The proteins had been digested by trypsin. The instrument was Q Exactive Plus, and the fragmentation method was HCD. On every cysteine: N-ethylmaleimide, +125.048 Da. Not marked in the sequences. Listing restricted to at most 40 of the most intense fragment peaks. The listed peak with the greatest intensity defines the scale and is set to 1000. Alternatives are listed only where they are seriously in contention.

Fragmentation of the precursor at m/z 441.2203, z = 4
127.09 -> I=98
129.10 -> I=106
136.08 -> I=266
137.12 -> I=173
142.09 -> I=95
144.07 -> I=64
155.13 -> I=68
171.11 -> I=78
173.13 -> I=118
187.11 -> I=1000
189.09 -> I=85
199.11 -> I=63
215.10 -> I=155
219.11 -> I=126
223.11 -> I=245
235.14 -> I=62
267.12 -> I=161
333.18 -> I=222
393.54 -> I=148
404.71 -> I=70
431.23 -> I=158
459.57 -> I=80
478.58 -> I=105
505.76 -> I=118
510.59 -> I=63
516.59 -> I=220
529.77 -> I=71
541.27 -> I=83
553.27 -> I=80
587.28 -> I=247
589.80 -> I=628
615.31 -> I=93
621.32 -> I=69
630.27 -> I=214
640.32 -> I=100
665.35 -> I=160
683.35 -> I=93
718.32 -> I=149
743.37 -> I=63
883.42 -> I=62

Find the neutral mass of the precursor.
Taking the proton mass 1.00728 off the m/z and then multiplying by 4 gives 1760.852 Da.

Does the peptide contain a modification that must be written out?
Negative.

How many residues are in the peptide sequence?
Residues: 18.

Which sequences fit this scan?
1. DVGGGPTPAHAHPHAQGR - 0.99

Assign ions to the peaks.
* 171.11 = internal PT-CO
* 187.11 = a_2
* 199.11 = internal PT
* 215.10 = b_2
* 333.18 = y_6++
* 393.54 = y_11+++
* 431.23 = y_4
* 459.57 = y_13+++
* 478.58 = y_14+++
* 505.76 = y_9++
* 516.59 = y_16+++
* 541.27 = y_10++
* 589.80 = y_11++
* 640.32 = y_12++
* 665.35 = y_6

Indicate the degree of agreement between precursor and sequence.
The calculated m/z equals 441.2187; accordingly, the error equals +3.7 ppm.